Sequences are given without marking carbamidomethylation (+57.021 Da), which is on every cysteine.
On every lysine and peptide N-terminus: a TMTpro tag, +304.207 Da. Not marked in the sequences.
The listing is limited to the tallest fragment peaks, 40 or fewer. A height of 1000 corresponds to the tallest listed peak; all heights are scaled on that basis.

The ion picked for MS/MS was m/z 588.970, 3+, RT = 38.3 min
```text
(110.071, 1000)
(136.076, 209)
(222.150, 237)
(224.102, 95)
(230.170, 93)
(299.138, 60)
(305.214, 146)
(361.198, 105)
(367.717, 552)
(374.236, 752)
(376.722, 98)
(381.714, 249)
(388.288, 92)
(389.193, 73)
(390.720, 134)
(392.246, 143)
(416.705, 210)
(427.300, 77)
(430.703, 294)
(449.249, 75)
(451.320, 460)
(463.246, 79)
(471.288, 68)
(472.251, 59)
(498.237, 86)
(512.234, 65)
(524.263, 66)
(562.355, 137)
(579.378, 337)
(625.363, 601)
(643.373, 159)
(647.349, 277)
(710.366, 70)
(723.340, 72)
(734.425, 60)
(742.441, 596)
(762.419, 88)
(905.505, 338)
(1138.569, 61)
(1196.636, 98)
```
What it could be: {"S(ph)PPGHYYQK": "99%"}
Molecular formula: C66[13C]14H120N15[15N]4O23P
Monoisotopic mass: 1763.8893 Da
Share of listed intensity explained: 61%
Cleavages seen: 7 of 8
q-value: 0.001
Protein match: OCIA domain-containing protein 1 (OCIAD1, Q9NX40)
Position in protein: 123-131
Protein's organism: Homo sapiens
Precursor neutral mass: 1763.888 Da
Specificity: one end was not made by the enzyme
Assigned peaks: 110.071 = imm. H; 136.076 = imm. Y; 305.214 = intact tag; 381.714 = b5-H3PO4++; 389.193 = internal PPGH; 430.703 = b5++; 451.320 = y1; 463.246 = b6-H3PO4++; 471.288 = b2-H3PO4; 512.234 = b6++; 562.355 = y2-NH3; 579.378 = y2; 625.363 = b4-H3PO4; 647.349 = y8++; 723.340 = b4; 742.441 = y3; 762.419 = b5-H3PO4; 905.505 = y4; 1196.636 = y7

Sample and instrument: The biological source of the sample is Homo sapiens. Sample conditions: strain: HEC-50B; material: cells; time: 12 days culture; extract: phosphopeptides (Fe-NTA enrichment); mixed conditions: wild type and MAPK14 knockout, 2D monolayer and 3D spheroid; fraction: 1. The digest was prepared with trypsin. Mass spectrometer: Orbitrap Exploris 480. Fragmentation method: HCD.